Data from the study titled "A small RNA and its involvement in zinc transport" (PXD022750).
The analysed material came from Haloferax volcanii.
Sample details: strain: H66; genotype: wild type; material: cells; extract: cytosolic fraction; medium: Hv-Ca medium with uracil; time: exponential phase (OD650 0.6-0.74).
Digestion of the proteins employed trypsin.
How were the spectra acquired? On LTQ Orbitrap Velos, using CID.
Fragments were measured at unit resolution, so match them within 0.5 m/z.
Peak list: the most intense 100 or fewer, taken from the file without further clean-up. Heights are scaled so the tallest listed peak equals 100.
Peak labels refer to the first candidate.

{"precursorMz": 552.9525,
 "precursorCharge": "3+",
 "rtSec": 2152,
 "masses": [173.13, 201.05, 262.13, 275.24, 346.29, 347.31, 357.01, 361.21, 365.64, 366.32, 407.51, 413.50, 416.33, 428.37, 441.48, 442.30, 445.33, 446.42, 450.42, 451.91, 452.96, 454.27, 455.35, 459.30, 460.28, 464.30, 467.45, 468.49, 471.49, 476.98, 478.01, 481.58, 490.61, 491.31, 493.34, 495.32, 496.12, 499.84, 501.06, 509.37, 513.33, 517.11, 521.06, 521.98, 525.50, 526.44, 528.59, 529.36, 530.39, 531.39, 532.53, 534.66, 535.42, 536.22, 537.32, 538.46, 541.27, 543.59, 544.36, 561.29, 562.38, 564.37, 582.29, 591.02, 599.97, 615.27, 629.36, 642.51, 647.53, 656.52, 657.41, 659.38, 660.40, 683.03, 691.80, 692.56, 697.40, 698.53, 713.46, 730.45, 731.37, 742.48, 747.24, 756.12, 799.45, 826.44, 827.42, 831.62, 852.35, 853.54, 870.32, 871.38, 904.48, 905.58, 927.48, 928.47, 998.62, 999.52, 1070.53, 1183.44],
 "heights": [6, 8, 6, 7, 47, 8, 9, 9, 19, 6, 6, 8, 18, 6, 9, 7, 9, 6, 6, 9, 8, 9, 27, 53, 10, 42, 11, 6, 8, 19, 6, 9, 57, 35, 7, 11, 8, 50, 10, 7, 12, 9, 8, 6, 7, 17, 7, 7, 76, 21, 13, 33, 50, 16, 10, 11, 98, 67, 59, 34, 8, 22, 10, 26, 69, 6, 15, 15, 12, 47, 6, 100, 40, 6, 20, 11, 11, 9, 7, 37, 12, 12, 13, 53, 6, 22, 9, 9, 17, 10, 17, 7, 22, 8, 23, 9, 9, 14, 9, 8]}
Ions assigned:
mz,ion
275.24,y2 +QK
346.29,y3 +A
459.30,y4 +L
530.39,y5 +A
659.38,y6 +E
730.45,y7 +A
365.64,y7++
831.62,y8 +T
416.33,y8++
538.46,y10++ +DE
467.45,b4
582.29,b5 +D
697.40,b6 +D
826.44,b7 +E
927.48,b8 +T
464.30,b8++
998.62,b9 +A
499.84,b9++
599.97,b11++ +EA
656.52,b12++ +L
691.80,b13++ +A
756.12,b14++ +Q
513.33,y5-NH3
713.46,y7-NH3
455.35,b8-H2O++
591.02,b11-H2O++
647.53,b12-H2O++
683.03,b13-H2O++
564.37,b5-H2O or b10++
460.28,y4 13C
531.39,y5 13C
660.40,y6 13C
731.37,y7 13C
827.42,b7 13C
928.47,b8 13C
Sequences that fit:
1. KPQLDDETAEALAQK: very high
Modifications: none
Molecular formula: C70H117N19O27
Calculated mass: 1655.8366 Da
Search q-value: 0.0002
Order taken from the database: K1-L4